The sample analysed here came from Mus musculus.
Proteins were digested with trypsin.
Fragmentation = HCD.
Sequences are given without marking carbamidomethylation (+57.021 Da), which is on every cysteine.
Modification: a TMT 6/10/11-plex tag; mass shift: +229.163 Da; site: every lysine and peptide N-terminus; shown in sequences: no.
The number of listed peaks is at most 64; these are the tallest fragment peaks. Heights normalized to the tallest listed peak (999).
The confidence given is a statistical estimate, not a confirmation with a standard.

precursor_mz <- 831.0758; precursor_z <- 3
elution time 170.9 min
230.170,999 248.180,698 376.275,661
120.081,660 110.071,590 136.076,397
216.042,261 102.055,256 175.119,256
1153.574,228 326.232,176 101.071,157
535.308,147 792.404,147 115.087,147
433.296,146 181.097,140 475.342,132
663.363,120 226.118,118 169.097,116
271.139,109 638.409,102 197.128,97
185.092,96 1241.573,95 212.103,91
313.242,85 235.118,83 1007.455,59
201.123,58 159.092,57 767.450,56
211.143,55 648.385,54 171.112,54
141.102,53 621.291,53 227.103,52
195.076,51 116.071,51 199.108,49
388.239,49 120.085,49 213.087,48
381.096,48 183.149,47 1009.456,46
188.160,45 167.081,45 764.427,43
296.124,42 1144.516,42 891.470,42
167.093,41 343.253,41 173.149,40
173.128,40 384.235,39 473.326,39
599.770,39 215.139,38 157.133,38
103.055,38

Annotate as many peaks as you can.
230.170 = intact tag | 120.081 = immonium F | 110.071 = immonium H | 136.076 = immonium Y | 216.042 = immonium Y(ph) | 102.055 = immonium E | 175.119 = y1 | 1153.574 = b8 | 101.071 = immonium Q | 535.308 = b3 | 792.404 = b5 | 663.363 = b4 | 1241.573 = y9 | 1007.455 = y7 | 621.291 = y9^2+ | 388.239 = b2 | 764.427 = y6 | 1144.516 = y8 | 891.470 = b6

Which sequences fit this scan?
TGFQEVFDPPHY(ph)ELFSLR
P(correct): 0.99